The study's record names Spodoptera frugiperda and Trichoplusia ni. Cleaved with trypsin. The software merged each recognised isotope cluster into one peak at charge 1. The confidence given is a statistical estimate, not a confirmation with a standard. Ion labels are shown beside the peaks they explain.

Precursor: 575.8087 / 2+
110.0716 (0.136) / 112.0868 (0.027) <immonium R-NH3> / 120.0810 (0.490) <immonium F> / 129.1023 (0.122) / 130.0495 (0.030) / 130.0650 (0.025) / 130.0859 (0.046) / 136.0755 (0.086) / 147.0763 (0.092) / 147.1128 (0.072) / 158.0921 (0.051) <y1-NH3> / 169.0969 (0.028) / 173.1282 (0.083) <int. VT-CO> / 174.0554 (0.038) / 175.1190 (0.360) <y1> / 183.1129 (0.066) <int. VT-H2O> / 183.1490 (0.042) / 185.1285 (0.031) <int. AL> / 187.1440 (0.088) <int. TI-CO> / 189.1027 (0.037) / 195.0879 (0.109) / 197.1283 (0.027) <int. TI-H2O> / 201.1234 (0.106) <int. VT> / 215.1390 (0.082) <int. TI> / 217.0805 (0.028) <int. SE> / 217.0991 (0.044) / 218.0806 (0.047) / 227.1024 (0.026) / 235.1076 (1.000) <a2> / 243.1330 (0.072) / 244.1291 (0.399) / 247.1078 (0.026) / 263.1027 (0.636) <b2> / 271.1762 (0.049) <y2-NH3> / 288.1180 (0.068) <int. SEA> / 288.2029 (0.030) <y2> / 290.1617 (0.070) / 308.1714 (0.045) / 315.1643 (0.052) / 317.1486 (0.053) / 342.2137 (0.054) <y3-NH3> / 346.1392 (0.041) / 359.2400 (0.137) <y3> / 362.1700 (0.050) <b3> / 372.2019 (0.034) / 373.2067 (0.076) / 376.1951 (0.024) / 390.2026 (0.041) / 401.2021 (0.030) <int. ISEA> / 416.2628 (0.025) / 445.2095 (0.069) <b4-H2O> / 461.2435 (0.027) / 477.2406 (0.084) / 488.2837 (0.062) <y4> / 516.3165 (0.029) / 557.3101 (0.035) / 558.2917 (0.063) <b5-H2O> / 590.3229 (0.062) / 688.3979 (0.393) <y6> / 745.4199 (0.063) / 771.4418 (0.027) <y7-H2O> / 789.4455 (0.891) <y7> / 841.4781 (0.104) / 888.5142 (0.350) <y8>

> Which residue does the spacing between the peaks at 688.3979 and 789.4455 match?
Measured gap 101.0476 versus residue mass 101.0477: a match to threonine (T).

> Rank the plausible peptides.
N(+0.98)FVTISEALR - near certain

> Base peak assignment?
m/z 235.1076 represents a2, namely the first 2 residues (NF), charge 1+, minus CO.

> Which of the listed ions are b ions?
b2 and b3.

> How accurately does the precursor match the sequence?
The m/z calculates to 575.8088, so the error is -0.1 ppm.

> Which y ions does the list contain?
y1, y2, y3, y4, y6, y7 and y8.